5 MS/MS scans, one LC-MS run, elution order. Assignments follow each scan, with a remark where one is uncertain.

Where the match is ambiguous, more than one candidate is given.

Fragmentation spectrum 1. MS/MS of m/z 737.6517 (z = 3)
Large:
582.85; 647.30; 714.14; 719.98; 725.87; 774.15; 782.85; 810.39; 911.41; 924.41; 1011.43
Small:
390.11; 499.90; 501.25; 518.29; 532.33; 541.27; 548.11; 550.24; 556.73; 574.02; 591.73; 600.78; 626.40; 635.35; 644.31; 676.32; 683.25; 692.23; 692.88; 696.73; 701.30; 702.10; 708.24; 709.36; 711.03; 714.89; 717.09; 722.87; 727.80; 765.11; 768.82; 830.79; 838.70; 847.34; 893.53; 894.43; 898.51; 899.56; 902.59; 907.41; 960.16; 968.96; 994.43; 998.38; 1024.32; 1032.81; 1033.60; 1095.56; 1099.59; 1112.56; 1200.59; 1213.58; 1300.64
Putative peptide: QDGHLWC[Propionamide]STTSNYEQDQK (firm)
Chemical formula: C92H135N27O35S
Peak assignments: 501.25 = y4-NH3 | 518.29 = y4 | 550.24 = b9 2+ | 556.73 = y9 2+ | 591.73 = b10-H2O 2+ | 600.78 = b10 2+ | 644.31 = b11 2+ | 647.30 = y5 | 692.23 = b12-H2O 2+ | 701.30 = b12 2+ | 782.85 = b13 2+ | 810.39 = y6 | 830.79 = y13 2+ | 847.34 = b14 2+ | 894.43 = b7-NH3 | 907.41 = y7-NH3 | 911.41 = b7 or b15 2+ | 924.41 = y7 | 960.16 = b16-H2O 2+ | 968.96 = b16 2+ | 994.43 = y8-NH3 | 998.38 = b8 | 1011.43 = y8 | 1099.59 = b9 | 1112.56 = y9 | 1200.59 = b10 | 1213.58 = y10 | 1300.64 = y11

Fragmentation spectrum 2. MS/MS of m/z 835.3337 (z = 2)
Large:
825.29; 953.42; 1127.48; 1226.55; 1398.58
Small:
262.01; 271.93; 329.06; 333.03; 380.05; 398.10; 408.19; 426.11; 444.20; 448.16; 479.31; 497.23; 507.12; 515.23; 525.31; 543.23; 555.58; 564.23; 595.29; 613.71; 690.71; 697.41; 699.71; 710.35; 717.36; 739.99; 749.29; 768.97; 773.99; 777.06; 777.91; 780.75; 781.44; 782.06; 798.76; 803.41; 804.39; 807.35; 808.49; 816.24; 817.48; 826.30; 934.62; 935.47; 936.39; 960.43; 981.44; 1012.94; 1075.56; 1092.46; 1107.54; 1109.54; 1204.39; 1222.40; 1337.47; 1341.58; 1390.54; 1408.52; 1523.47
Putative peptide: DGVGDVC[Propionamide]QDDFDADK (firm)
Chemical formula: C67H100N18O30S
Peak assignments: 426.11 = b5-H2O | 444.20 = b5 | 448.16 = y4 | 515.23 = a6 | 525.31 = b6-H2O | 543.23 = b6 | 564.23 = y9 2+ | 595.29 = y5 | 613.71 = y10 2+ | 699.71 = y12 2+ | 710.35 = y6 | 717.36 = b7 | 749.29 = y13 2+ | 777.91 = y14 2+ | 807.35 = y7-H2O | 817.48 = a8 | 825.29 = y7 | 826.30 = y7 13C | 935.47 = y8-H2O | 936.39 = y8-NH3 | 953.42 = y8 | 960.43 = b9 | 1075.56 = b10 | 1109.54 = y9-H2O | 1127.48 = y9 | 1222.40 = b11 | 1226.55 = y10 | 1337.47 = b12 | 1341.58 = y11 | 1390.54 = b13-H2O | 1398.58 = y12 | 1408.52 = b13 | 1523.47 = b14

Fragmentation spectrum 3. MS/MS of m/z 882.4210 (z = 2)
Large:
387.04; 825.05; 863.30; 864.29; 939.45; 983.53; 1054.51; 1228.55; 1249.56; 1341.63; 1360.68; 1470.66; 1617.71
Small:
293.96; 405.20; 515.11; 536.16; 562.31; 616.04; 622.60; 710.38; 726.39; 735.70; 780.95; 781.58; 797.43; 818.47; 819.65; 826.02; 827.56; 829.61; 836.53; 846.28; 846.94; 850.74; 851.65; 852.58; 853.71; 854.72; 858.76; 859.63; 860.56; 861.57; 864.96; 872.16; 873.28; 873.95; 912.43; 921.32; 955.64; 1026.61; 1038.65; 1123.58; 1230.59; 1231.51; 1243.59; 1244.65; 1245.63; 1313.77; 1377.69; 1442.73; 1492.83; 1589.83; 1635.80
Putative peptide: DRDQPNVSAAC[Propionamide]LEFK (firm)
Chemical formula: C74H118N22O26S
Peak assignments: 387.04 = b3 | 405.20 = y3-H2O | 515.11 = b4 | 710.38 = y5 | 726.39 = b6 | 781.58 = y6 | 797.43 = a7 | 825.05 = y14 2+ | 852.58 = y7 | 853.71 = y7 13C | 873.28 = prec-H2O 2+ | 912.43 = b8 | 921.32 = y8-H2O | 939.45 = y8 | 983.53 = b9 | 1038.65 = y9 | 1054.51 = b10 | 1228.55 = b11 | 1249.56 = y11 | 1341.63 = b12 | 1360.68 = y12-NH3 | 1377.69 = y12 | 1470.66 = b13 | 1492.83 = y13 | 1617.71 = b14

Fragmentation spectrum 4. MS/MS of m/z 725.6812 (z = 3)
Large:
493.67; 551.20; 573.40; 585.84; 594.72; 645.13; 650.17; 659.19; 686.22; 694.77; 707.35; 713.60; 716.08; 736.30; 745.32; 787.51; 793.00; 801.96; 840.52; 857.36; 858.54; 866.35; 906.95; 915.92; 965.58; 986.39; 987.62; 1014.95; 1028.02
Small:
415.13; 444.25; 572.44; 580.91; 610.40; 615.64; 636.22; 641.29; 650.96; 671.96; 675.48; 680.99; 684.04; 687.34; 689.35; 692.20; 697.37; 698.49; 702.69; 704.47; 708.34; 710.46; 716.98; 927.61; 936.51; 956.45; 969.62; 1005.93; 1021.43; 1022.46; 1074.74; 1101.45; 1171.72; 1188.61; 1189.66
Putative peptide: C[Propionamide]EVM[Oxidation]HGIEDSEATLEVVVK (good)
Chemical formula: C91H151N23O34S2
Peak assignments: 444.25 = y4 | 551.20 = b9 2+ | 573.40 = y5 | 594.72 = b10 2+ | 659.19 = b11 2+ | 694.77 = b12 2+ | 745.32 = b13 2+ or y14 2+ | 787.51 = y7 | 793.00 = b14-H2O 2+ | 801.96 = b14 2+ | 840.52 = y8-H2O | 857.36 = b7 | 858.54 = y8 | 866.35 = b15 2+ | 906.95 = b16-H2O 2+ | 915.92 = b16 2+ | 927.61 = y17-H2O 2+ | 936.51 = y17 2+ | 956.45 = b17-H2O 2+ | 965.58 = b17 2+ | 986.39 = b8 | 987.62 = y9 | 1005.93 = b18-H2O 2+ | 1014.95 = b18 2+ | 1074.74 = y10 | 1101.45 = b9 | 1171.72 = y11-H2O | 1188.61 = b10 | 1189.66 = y11

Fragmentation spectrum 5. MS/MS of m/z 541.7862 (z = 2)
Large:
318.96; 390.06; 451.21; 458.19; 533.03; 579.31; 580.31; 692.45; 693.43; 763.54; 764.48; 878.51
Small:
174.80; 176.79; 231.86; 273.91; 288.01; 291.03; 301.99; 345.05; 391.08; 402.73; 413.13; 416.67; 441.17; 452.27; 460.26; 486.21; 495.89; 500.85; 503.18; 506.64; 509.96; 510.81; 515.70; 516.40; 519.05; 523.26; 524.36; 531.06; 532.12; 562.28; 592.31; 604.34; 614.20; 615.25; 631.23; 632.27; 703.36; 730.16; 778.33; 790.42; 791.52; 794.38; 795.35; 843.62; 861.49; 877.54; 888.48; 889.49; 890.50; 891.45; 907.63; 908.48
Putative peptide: no reliable match

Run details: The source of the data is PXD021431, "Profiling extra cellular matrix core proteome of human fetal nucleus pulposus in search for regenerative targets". Sample organism: Homo sapiens. The study compares the core extracellular matrix proteome of human fetal and healthy adult intervertebral disc nucleus pulposus to find proteins with regenerative potential, with degenerated discs as an additional comparison group. Proteins were extracted from disc tissue, pre-fractionated by SDS-PAGE and analysed label-free by LC-MS/MS. About 200 mg nucleus pulposus tissue extracted with RIPA and 2% SDS buffers, organic-solvent cleanup, 10% SDS-PAGE pre-fractionation, in-gel tryptic digestion, label-free ESI-LC-MS/MS on an LTQ Orbitrap Velos. Recorded for this sample: material: nucleus pulposus tissue; extract: total protein (RIPA and 2% SDS), SDS-PAGE pre-fractionated. The digestion used trypsin. Setup: LTQ Orbitrap Velos, CID. Low-resolution MS/MS; allow 0.5 m/z on fragment masses.